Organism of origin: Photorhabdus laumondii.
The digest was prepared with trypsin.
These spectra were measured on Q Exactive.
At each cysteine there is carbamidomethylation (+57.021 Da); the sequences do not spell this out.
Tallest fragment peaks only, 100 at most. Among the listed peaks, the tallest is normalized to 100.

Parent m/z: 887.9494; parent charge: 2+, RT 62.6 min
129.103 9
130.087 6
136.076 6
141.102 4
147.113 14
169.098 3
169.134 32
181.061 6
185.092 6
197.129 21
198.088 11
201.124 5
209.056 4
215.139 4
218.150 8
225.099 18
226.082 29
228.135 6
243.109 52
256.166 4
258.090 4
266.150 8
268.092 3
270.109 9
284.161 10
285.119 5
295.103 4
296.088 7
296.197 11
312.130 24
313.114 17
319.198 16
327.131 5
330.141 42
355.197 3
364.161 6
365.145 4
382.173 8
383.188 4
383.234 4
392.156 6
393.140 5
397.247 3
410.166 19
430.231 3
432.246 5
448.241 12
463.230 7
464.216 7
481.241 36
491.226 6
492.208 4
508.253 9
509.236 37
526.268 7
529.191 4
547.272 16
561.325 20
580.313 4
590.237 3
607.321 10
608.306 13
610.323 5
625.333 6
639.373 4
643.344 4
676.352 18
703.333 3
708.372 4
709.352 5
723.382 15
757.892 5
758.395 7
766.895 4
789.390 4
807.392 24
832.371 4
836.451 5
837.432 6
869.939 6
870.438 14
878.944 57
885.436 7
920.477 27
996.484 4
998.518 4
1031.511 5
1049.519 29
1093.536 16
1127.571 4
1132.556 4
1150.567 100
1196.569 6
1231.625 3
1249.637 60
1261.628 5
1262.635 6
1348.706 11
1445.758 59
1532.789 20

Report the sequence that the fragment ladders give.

Since the precursor at m/z 887.9494 has charge 2+, its neutral mass is 1773.884 Da.

Beginning at water plus a proton (19.018), read the y ions from the C-terminus:
y1 147.113: +128.095 = K
y2 218.150: +71.037 = A
y3 319.198: +101.048 = T
y4 448.241: +129.043 = E
y5 561.325: +113.084 = L/I
y6 676.352: +115.027 = D
y7 807.392: +131.040 = M
y8 920.477: +113.085 = L/I
y9 1049.519: +129.042 = E
y10 1150.567: +101.048 = T
y11 1249.637: +99.070 = V
y12 1348.706: +99.069 = V
y13 1445.758: +97.052 = P
y14 1532.789: +87.031 = S
Whole peptide (MH+) minus the last y ion: 242.10 = a gap that fits N + Q (order open)

b series (read from the N-terminus; start 1.007, a proton):
b2 243.109: +242.102 = a gap that fits N + Q (order open)
b3 330.141: +87.032 = S
b5 526.268: +196.127 = a gap that fits P + V (order open)
b6 625.333: +99.065 = V

Reading, N- to C-terminus: {242.102}SPVVTELMDLETAK (unresolved stretches are given as masses). L stands for leucine or isoleucine, which have the same mass.

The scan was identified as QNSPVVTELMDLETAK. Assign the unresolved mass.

QN accounts for the 242.102 gap (calc. 242.102).
Whole peptide: calculated 1773.882 Da, measured 1773.884.

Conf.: very high
What each peak is: y10 (1150.567) | y11 (1249.637) | y13 (1445.758) | precursor-H2O 2+ (878.944) | b2 (243.109) | b3 (330.141) | b5-NH3 (509.236) | internal PV-CO (169.134) | y9 (1049.519) | b2-NH3 (226.082) | y8 (920.477) | y7 (807.392) | b3-H2O (312.130) | internal PV (197.129) | y14 (1532.789) | y5 (561.325) | b4-NH3 (410.166) | y6 (676.352) | b2-H2O (225.099) | b3-NH3 (313.114) | y3 (319.198) | y13 2+ (723.382) | y1 (147.113) | b6-NH3 (608.306) | y4 (448.241) | y12 (1348.706) | internal PVV (296.197) | internal SPV (284.161) | b6-H2O (607.321) | y1-H2O (129.103) | b5-H2O (508.253) | internal SPV-H2O (266.150) | y2 (218.150) | b5 (526.268) | y14-H2O 2+ 13C (758.395) | b11-H2O (1196.569) | internal SP (185.092) | b6 (625.333) | y1-NH3 (130.087) | y14-H2O 2+ (757.892) | y2-NH3 (201.124) | b7-NH3 (709.352) | y9-H2O (1031.511) | internal SPVV (383.234) | y14 2+ (766.895) | y10-H2O (1132.556) | b7-H2O (708.372) | internal PVVTEL (639.373) | y4-H2O (430.231) | internal PVVT (397.247) | y11-H2O (1231.625)